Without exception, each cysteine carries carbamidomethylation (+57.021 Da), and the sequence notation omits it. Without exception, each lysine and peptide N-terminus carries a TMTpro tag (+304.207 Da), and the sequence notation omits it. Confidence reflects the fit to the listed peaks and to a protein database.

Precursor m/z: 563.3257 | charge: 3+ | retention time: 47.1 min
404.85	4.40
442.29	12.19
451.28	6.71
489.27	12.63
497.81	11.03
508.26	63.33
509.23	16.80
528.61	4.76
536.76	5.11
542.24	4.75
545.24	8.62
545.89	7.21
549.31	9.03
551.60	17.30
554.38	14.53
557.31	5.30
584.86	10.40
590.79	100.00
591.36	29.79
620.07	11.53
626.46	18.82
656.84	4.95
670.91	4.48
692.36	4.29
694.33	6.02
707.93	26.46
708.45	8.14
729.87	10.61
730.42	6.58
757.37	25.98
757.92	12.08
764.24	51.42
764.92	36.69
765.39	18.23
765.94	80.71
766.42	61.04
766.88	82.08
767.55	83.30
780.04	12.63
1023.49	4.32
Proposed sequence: AKGEADAYVR
Confidence: 0.99
PTMs: only the fixed ones; Theoretical neutral mass: 1686.9550 Da; Precursor mass error: +0.2 ppm; Backbone bonds with an ion: 7 of 9; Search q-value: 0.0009; Organism: Streptomyces formicae; Stretches of unproven order: G3-E4, A5-D6
Marked peaks:
404.85	4.40 <b2^2>
442.29	12.19 <unknown>
451.28	6.71 <unknown>
489.27	12.63 <unknown>
497.81	11.03 <b4^2>
508.26	63.33 <y4>
509.23	16.80 <y4+i>
528.61	4.76 <unknown>
536.76	5.11 <unknown>
542.24	4.75 <unknown>
545.24	8.62 <unknown>
545.89	7.21 <unknown>
549.31	9.03 <unknown>
551.60	17.30 <unknown>
554.38	14.53 <unknown>
557.31	5.30 <unknown>
584.86	10.40 <unknown>
590.79	100.00 <b6^2>
591.36	29.79 <unknown>
620.07	11.53 <unknown>
626.46	18.82 <b7^2>
656.84	4.95 <y9^2>
670.91	4.48 <unknown>
692.36	4.29 <unknown>
694.33	6.02 <y6>
707.93	26.46 <b8^2>
708.45	8.14 <unknown>
729.87	10.61 <unknown>
730.42	6.58 <unknown>
757.37	25.98 <b9^2>
757.92	12.08 <unknown>
764.24	51.42 <unknown>
764.92	36.69 <unknown>
765.39	18.23 <unknown>
765.94	80.71 <unknown>
766.42	61.04 <unknown>
766.88	82.08 <unknown>
767.55	83.30 <unknown>
780.04	12.63 <unknown>
1023.49	4.32 <unknown>

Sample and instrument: The sample was prepared from Streptomyces formicae. Sample conditions: material: whole-cell biomass; medium: SFM agar; time: 5 days growth. The protease here was trypsin. Instrument: Orbitrap Eclipse (fragmentation by CID). Fragment masses are of low resolution, good to about 0.5 m/z.